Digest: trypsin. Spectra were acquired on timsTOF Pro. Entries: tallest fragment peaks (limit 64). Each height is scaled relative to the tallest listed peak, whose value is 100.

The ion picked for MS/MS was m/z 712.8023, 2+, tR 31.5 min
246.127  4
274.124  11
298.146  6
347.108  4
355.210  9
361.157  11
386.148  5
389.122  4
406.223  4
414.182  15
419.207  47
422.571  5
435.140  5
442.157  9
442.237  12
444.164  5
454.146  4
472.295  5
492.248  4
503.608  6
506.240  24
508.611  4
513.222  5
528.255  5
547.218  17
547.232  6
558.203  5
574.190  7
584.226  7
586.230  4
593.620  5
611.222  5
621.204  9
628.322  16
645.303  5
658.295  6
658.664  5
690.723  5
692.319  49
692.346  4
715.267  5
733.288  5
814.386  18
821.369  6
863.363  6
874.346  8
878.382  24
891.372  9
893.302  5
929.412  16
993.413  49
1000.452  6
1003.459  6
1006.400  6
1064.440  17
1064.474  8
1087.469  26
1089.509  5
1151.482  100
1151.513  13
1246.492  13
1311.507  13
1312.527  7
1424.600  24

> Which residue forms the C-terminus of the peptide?
Arginine, R.

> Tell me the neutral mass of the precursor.
1423.590 Da = 2 × (m/z − 1.00728).

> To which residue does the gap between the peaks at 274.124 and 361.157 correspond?
A residue mass of 87.032, that of serine (S), matches the observed gap of 87.033.

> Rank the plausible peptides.
LC[Carbamidomethyl]SADGEWSPM[Oxidation]R (0.99)

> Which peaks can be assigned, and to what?
y10 1151.482, y5 692.319, y8 993.413, y3 419.207, y7 878.382, parent 1424.600, y4 506.240, y7-CH4SO 814.386, b5 547.218, y9 1064.440, y5-CH4SO 628.322, y8-CH4SO 929.412, b4-H2O 414.182, y11 1311.507, b2 274.124, b3 361.157, y3-CH4SO 355.210, y6 821.369, y9-CH4SO 1000.452, b9 1006.400, b7 733.288, b7-H2O 715.267, b6-H2O 586.230, a2 246.127

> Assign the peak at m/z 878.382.
m/z 878.382 is labelled y7, which refers to the last 7 residues (GEWSPMR), charge 1+.